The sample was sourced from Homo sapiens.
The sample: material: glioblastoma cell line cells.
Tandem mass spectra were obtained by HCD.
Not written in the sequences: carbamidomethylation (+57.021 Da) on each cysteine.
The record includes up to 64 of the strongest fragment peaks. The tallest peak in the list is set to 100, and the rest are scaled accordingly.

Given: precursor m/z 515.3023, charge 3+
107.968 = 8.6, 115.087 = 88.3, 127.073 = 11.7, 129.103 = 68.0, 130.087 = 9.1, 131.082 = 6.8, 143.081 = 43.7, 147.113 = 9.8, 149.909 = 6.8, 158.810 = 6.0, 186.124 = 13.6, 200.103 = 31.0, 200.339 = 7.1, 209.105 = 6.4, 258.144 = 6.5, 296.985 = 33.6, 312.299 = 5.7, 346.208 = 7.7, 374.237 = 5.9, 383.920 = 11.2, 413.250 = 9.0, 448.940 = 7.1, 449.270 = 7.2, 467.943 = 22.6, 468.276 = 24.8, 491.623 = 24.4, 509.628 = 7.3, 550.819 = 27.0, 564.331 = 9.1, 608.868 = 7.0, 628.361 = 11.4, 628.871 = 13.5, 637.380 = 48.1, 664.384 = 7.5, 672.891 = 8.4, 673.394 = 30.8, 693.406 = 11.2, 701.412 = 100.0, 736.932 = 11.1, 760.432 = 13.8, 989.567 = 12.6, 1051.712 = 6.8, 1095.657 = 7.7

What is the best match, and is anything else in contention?
AAGAGKVTKSAQKAQK [99%]

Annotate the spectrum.
y(14) 2+ 701.412, a(2) 115.087, y(1)-H2O 129.103, y(12) 2+ 637.380, b(2) 143.081, b(3) 200.103, y(6) 673.394, y(14) 3+ isotope 468.276, y(15) 3+ 491.623, y(14) 3+ 467.943, y(7) 760.432, internal-GK 186.124, y(12)-NH3 2+ 628.871, y(9) 989.567, y(15) 2+ 736.932, y(1) 147.113, y(1)-NH3 130.087, y(13) 2+ 672.891, y(3) 346.208, y(13)-NH3 2+ 664.384, precursor-NH3 3+ 509.628, y(11) 2+ 608.868, y(2)-NH3 258.144